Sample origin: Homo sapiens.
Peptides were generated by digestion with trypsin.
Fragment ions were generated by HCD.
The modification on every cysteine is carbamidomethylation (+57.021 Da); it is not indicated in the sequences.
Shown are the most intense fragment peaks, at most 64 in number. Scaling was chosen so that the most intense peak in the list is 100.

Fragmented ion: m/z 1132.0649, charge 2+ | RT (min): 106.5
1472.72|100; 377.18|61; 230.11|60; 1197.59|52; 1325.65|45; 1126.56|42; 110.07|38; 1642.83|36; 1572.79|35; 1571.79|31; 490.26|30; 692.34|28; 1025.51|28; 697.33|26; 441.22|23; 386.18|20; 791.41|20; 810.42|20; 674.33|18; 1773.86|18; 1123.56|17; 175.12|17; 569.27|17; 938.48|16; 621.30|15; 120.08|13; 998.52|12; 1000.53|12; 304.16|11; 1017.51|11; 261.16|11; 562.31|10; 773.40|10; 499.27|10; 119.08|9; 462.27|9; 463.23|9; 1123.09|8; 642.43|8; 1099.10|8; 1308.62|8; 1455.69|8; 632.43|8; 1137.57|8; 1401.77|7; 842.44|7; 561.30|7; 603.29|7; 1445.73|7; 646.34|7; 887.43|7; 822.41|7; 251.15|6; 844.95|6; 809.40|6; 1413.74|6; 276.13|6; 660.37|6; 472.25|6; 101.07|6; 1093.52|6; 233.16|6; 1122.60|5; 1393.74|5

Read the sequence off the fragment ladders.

In neutral form, the 2+ precursor at m/z 1132.0649 has a mass of 2262.115 Da.

Series: y; read from: C-terminus; start: water plus a proton (19.018):
y1 175.12: +156.10 = R
y2 304.16: +129.04 = E
y3 441.22: +137.06 = H
y4 569.27: +128.05 = Q
y5 697.33: +128.06 = Q
y6 810.42: +113.09 = L/I
y8 1025.51: +215.09 = tentatively N + T, or Q + S, order unknown
y9 1126.56: +101.05 = T
y10 1197.59: +71.03 = A
y12 1472.72: +275.13 = tentatively F + Q, or K + M(+15.99), order unknown
y13 1571.79: +99.07 = V
y14 1642.83: +71.04 = A
y15 1773.86: +131.03 = M
Delta mass, final y ion to intact peptide (MH+): 489.26 = a stretch that the mass alone does not identify

The b ions, taken from the N-terminus, build up from a proton (1.007):
b2 230.11: +229.10 = tentatively Q + T, order unknown
b3 377.18: +147.07 = F
b4 490.26: +113.08 = L/I
b5 621.30: +131.04 = M
b6 692.34: +71.04 = A
b7 791.41: +99.07 = V
b8 938.48: +147.07 = F
b10 1137.57: +199.09 = tentatively A + Q, order unknown
b12 1325.65: +188.08 = tentatively G + M, or S + T, order unknown

Given the precursor mass, the b ion at 938.48 and the y ion at 1197.59 break bonds that are 128.06 apart: Q
Given the precursor mass, the b ion at 1325.65 and the y ion at 1025.51 break bonds that are 87.03 apart: S
Given the precursor mass, the b ion at 1325.65 and the y ion at 810.42 break bonds that are 128.06 apart: Q

That gives [229.10]FLMAVFQATSQLQQHER; these steps do not settle the rest. L stands for leucine or isoleucine, which have the same mass.

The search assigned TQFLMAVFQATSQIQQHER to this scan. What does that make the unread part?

TQ weighs 229.106, for the gap of 229.10.
The peptide's calculated mass is 2262.122 Da.

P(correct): 99%
Peak identities: 1472.72 is y12+, 377.18 is b3+, 230.11 is b2+, 1197.59 is y10+, 1325.65 is b12+, 1126.56 is y9+, 110.07 is imm. H, 1642.83 is y14+, 1572.79 is y13+ iso1, 1571.79 is y13+, 490.26 is b4+, 692.34 is b6+, 1025.51 is y8+, 697.33 is y5+, 441.22 is y3+, 791.41 is b7+, 810.42 is y6+, 674.33 is b6-H2O+, 1773.86 is y15+, 175.12 is y1+, 569.27 is y4+, 938.48 is b8+, 621.30 is b5+, 120.08 is imm. F, 304.16 is y2+, 1017.51 is y17++, 261.16 is internal FL, 773.40 is b7-H2O+, 462.27 is a4+, 1308.62 is b12-NH3+, 1455.69 is y12-NH3+, 1137.57 is b10+, 603.29 is b5-H2O+, 887.43 is y15++, 276.13 is internal QF, 472.25 is b4-H2O+, 101.07 is imm. Q, 233.16 is internal FL-CO